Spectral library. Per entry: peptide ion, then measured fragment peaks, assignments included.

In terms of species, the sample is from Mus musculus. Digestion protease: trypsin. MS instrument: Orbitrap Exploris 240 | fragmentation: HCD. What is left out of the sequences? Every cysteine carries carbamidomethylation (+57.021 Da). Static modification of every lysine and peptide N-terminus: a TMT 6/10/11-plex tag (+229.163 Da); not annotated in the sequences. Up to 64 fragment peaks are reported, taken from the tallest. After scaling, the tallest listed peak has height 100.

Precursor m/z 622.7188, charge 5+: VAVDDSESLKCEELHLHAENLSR
1089.56 (13.3); 1076.54 (21.9) "y9"
976.48 (17.8); 945.45 (10.4) "b7"
939.48 (52.8) "y8"; 898.42 (7.3)
889.45 (14.9); 826.40 (98.2) "y7"
816.42 (29.2) "b6"; 809.38 (8.0) "y7-NH3"
804.37 (13.4) "y13^2"; 799.50 (8.3)
798.40 (21.4) "b6-H2O"; 778.38 (8.1)
776.37 (13.5) "internal-KCEE"; 769.38 (9.3)
765.38 (7.5) "y17^3"; 750.36 (10.5)
729.39 (71.9) "b5"; 722.37 (30.7) "y16^3"
693.36 (9.0) "y15^3"; 689.35 (55.1) "y6"
656.00 (14.2) "y14^3 isotope"; 655.67 (10.0) "y14^3"
639.81 (11.7); 618.31 (15.1) "y5"
614.36 (59.5) "b4"; 607.06 (8.9)
606.81 (11.4); 595.32 (14.5) "y10^2"
587.30 (10.4); 582.30 (8.0)
558.37 (15.0) "internal-SLK"; 538.77 (21.3) "y9^2"
523.64 (10.4); 504.24 (17.0)
499.34 (58.6) "b3"; 489.27 (16.2) "y4"
475.34 (10.9); 473.32 (7.8)
471.34 (10.4) "a3"; 470.25 (7.3) "y8^2"
419.12 (8.1) "internal-CEE"; 413.71 (11.9) "y7^2"
400.27 (90.3) "b2"; 386.25 (13.9)
376.27 (27.2); 344.21 (7.3)
329.23 (28.2) "b1"; 301.24 (9.7) "a1"
251.15 (19.7) "internal-LH"; 248.18 (12.6)
231.06 (10.3) "internal-DD"; 230.17 (63.9) "cleaved tag"
223.15 (9.2) "internal-LH-CO"; 217.08 (11.5) "internal-SE"
199.07 (9.1) "internal-SE-H2O"; 175.12 (18.6) "y1"
173.13 (10.9); 159.09 (19.8)
136.07 (29.2); 133.04 (11.3) "imm(C(cam))"
120.08 (9.6); 110.07 (100.0) "imm(H)"
Confidence: 0.99